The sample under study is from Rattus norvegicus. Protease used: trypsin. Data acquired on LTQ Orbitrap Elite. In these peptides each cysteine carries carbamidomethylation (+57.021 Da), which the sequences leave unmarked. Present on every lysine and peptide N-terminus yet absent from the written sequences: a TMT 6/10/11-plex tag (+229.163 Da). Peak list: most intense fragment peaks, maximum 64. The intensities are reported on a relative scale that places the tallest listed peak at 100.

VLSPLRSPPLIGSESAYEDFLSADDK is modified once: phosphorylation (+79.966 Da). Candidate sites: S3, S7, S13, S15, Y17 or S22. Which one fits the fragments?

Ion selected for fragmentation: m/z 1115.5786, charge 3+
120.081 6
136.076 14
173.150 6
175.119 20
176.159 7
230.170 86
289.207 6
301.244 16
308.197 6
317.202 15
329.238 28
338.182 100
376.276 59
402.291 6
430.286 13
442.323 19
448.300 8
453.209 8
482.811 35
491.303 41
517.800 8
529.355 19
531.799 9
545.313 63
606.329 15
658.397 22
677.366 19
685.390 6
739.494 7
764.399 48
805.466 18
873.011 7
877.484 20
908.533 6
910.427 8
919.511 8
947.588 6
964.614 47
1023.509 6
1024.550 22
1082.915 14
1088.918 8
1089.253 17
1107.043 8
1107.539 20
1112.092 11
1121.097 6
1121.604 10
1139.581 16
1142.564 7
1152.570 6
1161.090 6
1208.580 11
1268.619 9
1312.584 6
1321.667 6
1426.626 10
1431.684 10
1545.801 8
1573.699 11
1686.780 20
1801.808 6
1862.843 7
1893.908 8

Fits S7, not S3: b(6)++ at 448.300, b(3)+ at 529.355 and b(5)+ at 739.494. It is S7, and not S13, that fits b(7)++ at 531.799, b(10)++ at 685.390 and y(15)+ at 1862.843. The assignment to S7 agrees with b(7)++ at 531.799, b(10)++ at 685.390 and y(15)+ at 1862.843, while the assignment to S15 does not. site: S7 | peptide: VLSPLRS[Phospho]PPLIGSESAYEDFLSADDK.

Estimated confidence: confident, 99%
Peak annotations:
| m/z | ion |
|---|---|
| 120.081 | immonium F |
| 136.076 | immonium Y |
| 230.170 | whole tag |
| 301.244 | a(1)+ |
| 308.197 | PPL internal |
| 329.238 | b(1)+ |
| 376.276 | y(1)+ |
| 442.323 | b(2)+ |
| 448.300 | b(6)++ |
| 482.811 | b(7)-H3PO4++ |
| 491.303 | y(2)+ |
| 529.355 | b(3)+ |
| 531.799 | b(7)++ |
| 606.329 | y(3)+ |
| 677.366 | y(4)+ |
| 685.390 | b(10)++ |
| 739.494 | b(5)+ |
| 764.399 | y(5)+ |
| 873.011 | b(15)-H3PO4++ |
| 877.484 | y(6)+ |
| 908.533 | b(16)-H3PO4++ |
| 964.614 | b(7)-H3PO4+ |
| 1024.550 | y(7)+ |
| 1082.915 | prec-H3PO4+++ |
| 1112.092 | b(19)-H3PO4++ |
| 1139.581 | y(8)+ |
| 1152.570 | b(19)-NH3++ |
| 1161.090 | b(19)++ |
| 1268.619 | y(9)+ |
| 1431.684 | y(10)+ |
| 1862.843 | y(15)+ |